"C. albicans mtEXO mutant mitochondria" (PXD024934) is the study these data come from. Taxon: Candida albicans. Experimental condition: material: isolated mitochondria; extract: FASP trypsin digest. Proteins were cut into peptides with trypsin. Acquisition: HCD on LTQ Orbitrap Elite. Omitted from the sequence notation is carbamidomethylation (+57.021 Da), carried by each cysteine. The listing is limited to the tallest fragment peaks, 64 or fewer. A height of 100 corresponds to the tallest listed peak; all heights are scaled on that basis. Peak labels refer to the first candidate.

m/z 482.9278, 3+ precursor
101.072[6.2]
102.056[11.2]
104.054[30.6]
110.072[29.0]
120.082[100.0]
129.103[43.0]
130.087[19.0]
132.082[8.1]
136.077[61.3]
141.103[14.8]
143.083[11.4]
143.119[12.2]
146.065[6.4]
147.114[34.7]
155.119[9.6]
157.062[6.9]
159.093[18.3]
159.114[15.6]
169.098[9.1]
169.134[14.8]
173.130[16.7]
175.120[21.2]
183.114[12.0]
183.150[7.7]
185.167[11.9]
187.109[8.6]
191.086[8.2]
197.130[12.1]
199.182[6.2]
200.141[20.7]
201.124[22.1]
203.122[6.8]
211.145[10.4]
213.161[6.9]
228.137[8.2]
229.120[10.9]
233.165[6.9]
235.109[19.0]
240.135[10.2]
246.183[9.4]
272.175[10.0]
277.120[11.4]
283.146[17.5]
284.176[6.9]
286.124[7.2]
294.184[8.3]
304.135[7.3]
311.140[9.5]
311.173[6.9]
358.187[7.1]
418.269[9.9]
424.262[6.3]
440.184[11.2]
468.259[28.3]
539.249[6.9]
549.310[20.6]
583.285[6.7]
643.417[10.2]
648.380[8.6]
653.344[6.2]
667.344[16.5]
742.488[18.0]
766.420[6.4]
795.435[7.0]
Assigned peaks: 147.114: y1 | 284.176: y2 | 468.259: y4 | 583.285: y5 | 795.435: y7 | 311.140: b2 | 440.184: b3 | 539.249: b4 | 129.103: y1-H2O | 130.087: y1-NH3 | 283.146: a2 | 102.056: imm(E) | 110.072: imm(H) | 120.082: imm(F) | 136.077: imm(Y)
Interpretation: YFEVILVDPSHK
Match probability: 0.99
Mods: none | Molecular formula: C69H103N15O19 | Mass error: +4.2 ppm | Intensity explained: 41% | Bonds covered: 8 of 11 | Precursor neutral mass: 1445.762 Da | Stretches of unproven order: Y1-F2, L6-V7, P9-S10
Another precursor seems to contribute: LPAAAAGDMVMATVK (3+), giving 211.145: b2 | 246.183: y2 | 418.269: y4 | 549.310: y5 | 648.380: y6 | 667.344: b8